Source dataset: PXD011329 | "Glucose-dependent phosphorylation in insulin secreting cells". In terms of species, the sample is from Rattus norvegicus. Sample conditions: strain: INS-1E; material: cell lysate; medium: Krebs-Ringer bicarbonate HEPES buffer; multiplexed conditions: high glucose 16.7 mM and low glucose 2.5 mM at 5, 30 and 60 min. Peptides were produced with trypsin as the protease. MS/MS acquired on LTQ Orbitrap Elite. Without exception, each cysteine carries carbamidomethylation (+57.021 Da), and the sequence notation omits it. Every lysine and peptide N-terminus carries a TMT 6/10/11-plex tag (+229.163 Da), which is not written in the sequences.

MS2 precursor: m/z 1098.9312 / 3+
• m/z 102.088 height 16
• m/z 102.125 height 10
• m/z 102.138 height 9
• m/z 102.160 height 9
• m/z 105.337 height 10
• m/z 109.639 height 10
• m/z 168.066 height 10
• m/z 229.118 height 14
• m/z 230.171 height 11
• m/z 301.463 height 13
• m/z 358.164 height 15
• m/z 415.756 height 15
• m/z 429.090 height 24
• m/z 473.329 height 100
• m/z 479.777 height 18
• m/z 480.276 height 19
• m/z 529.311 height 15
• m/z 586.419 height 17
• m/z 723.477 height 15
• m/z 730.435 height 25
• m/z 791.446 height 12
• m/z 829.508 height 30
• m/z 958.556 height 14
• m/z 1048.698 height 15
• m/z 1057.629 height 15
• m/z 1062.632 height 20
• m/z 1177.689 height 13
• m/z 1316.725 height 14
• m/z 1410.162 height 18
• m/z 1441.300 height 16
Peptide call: AAGTTVVEVEEIVDIGSFAPEDIHIPK
Estimated confidence: 0.90
Other possibilities: none found
Precursor mass error: -2.5 ppm
Matched intensity: 53%
Cleavages seen: 8 of 26
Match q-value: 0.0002
Taxon: Rattus norvegicus
What each peak is: int(VE) (229.118), whole tag (230.171), int(EVE) (358.164), y2+ (473.329), y3+ (586.419), y4+ (723.477), b6+ (730.435), b7+ (829.508), b8+ (958.556), b9+ (1057.629), y7-H2O+ (1062.632), y8+ (1177.689)